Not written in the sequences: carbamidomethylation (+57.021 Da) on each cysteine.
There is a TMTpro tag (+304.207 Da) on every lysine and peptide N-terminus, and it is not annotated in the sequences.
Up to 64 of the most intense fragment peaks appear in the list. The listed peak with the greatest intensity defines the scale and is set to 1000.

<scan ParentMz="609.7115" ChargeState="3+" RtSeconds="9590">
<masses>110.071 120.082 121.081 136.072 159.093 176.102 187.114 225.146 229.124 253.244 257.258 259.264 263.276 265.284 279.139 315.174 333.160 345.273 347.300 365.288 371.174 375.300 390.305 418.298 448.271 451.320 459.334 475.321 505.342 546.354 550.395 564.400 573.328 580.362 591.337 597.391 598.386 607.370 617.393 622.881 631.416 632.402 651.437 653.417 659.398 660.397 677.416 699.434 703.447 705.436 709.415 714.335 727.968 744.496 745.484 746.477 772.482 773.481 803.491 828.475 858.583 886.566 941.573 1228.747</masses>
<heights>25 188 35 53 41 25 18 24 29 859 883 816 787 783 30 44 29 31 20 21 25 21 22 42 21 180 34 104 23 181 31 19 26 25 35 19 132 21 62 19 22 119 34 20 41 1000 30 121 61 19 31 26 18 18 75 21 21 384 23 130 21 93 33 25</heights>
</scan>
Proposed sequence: LGANILLETFK 0.99
PTMs: only the fixed ones; Chemical formula: C73[13C]14H145N15[15N]4O22; Precursor error: -2.0 ppm; Intensity explained: 34%; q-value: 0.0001; Protein's organism: Cricetulus griseus; Precursor neutral mass: 1826.113 Da
What each peak is: 660.397 [b(4)] | 773.481 [b(5)] | 120.082 [immonium F] | 546.354 [b(3)] | 451.320 [y(1)] | 598.386 [y(2)] | 828.475 [y(4)] | 699.434 [y(3)] | 632.402 [a(4)] | 475.321 [b(2)] | 886.566 [b(6)] | 745.484 [a(5)] | 418.298 [b(1)] | 390.305 [a(1)]

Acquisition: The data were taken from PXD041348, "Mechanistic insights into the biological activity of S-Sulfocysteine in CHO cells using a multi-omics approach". Organism: Cricetulus griseus. Experimental condition: run type: fraction series; strain: CHO-K1 GS; material: cells; extract: tryptic peptides, high pH reversed-phase fraction; fraction: fraction 4. Enzymatic digestion was performed using trypsin. The instrument was timsTOF Pro.